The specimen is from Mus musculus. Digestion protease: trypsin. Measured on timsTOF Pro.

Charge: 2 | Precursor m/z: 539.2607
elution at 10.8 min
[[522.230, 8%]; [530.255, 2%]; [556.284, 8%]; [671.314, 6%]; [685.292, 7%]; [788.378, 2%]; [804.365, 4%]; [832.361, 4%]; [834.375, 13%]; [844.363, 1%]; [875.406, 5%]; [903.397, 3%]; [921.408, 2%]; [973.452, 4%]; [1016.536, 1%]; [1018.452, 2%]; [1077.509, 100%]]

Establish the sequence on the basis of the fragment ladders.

For the precursor at m/z 539.2607 in charge state 2+, the neutral mass is 1076.507 Da.

y ladder (C-terminus first), start = water + proton (19.018):
y? 556.284: +537.266 = a gap (residues unknown)
y? 671.314: +115.030 = D
y? 834.375: +163.061 = Y
From the last y ion to the whole peptide (MH+): 243.14 = a gap, perhaps D + K, or R + S

The b ions, taken from the N-terminus, build up from a proton (1.007):
b? 522.230: +521.223 = a gap (residues unknown)
b? 685.292: +163.062 = Y
b? 832.361: +147.069 = F
b? 903.397: +71.036 = A
Step from the last b ion to MH+ less water: 156.11 = R

These steps get as far as {243.14}YDYFAR, leaving the gaps open.

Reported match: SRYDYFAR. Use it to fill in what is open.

243.14 = SR (calculated 243.133)
The whole peptide comes to 1076.504 Da, against 1076.507 measured.

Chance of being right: 99%
Fragment matches:
| m/z | ion |
|---|---|
| 522.230 | b_4 |
| 530.255 | parent-H2O^2 |
| 556.284 | y_4 |
| 671.314 | y_5 |
| 685.292 | b_5 |
| 804.365 | a_6 |
| 832.361 | b_6 |
| 834.375 | y_6 |
| 875.406 | a_7 |
| 903.397 | b_7 |
| 973.452 | y_7-NH3 |
| 1077.509 | parent |